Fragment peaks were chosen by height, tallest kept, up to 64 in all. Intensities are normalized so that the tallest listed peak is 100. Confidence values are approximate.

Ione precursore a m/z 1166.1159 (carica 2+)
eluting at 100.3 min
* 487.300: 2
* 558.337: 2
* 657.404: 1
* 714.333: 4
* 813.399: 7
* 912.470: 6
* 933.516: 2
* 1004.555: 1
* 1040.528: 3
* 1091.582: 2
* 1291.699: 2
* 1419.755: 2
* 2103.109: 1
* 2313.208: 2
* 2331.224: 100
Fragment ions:
y_5	487.30
y_6 +A	558.34
y_7 +V	657.40
y_9 +FE	933.52
y_10 +A	1004.56
y_11 +S	1091.58
y_13 +SL	1291.70
y_15 +GA	1419.76
y_22	2103.11
b_7	714.33
b_8 +V	813.40
b_9 +V	912.47
b_11 +GA	1040.53
precursor	2331.22
Suggested sequence: VEGEEGLVVGASLSAFEVAGAIAR - strong
PTMs: none | Chemical formula: C102H167N27O35 | Theoretical neutral mass: 2330.2118 Da | Precursor mass error: +2.3 ppm | Explained intensity: 98% | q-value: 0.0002 | Protein match: Baseplate protein J-like barrel domain-containing protein (A0A6M4B7M4) | Position in protein: 343-366 | Neutral mass: 2330.217 Da

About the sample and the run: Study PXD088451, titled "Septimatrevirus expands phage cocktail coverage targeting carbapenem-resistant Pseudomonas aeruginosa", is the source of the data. Proteolysis was carried out with trypsin. For these measurements the instrument was timsTOF HT.